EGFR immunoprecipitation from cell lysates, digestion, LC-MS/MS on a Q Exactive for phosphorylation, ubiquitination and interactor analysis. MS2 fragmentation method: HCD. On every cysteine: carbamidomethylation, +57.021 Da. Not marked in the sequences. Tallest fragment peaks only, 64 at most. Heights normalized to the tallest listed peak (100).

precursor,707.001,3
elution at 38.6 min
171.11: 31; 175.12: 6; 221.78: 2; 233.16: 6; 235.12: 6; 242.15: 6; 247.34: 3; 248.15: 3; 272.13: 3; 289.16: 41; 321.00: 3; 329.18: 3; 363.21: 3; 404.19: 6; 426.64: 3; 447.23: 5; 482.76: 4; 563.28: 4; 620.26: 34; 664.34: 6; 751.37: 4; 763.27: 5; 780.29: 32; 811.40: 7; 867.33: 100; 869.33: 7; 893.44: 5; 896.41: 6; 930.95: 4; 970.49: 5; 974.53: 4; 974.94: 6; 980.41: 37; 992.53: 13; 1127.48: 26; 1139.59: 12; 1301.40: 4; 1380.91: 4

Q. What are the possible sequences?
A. VAASPHKDSVFLSCSEDNR, 0.99

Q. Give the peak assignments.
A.
m/z 171.11: b2+
m/z 175.12: y1+
m/z 235.12: PH internal
m/z 242.15: b3+
m/z 272.13: y2-NH3+
m/z 289.16: y2+
m/z 329.18: b4+
m/z 363.21: PHK internal
m/z 404.19: y3+
m/z 447.23: b9++
m/z 620.26: y5+
m/z 664.34: PHKDSV internal
m/z 763.27: y6-NH3+
m/z 780.29: y6+
m/z 867.33: y7+
m/z 893.44: b9+
m/z 974.94: y17++
m/z 980.41: y8+
m/z 992.53: b10+
m/z 1127.48: y9+
m/z 1139.59: b11+

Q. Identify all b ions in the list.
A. b2, b3, b4, b9, b10 and b11.